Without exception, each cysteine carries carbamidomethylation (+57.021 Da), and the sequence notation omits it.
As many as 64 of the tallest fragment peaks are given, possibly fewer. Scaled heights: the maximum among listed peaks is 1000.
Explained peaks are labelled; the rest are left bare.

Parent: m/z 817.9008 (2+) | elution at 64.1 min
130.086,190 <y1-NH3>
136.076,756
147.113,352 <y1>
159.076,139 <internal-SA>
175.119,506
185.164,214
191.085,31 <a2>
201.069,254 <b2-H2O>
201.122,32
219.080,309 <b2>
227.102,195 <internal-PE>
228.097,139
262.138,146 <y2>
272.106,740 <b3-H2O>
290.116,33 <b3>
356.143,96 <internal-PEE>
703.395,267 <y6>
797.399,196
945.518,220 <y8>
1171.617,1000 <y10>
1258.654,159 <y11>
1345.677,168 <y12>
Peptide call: MSASSPEELTNIIDK (99%)
Modifications: none; Calculated mass: 1633.7869 Da; Mass error: +0.1 ppm; Cleavages seen: 8 of 14; Measured neutral mass: 1633.787 Da; Residues the ladder does not order: M1-S2, P6-E7, E8-L9, T10-I13

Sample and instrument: Peptides were produced with trypsin as the protease. Mass spectrometer used: Q Exactive.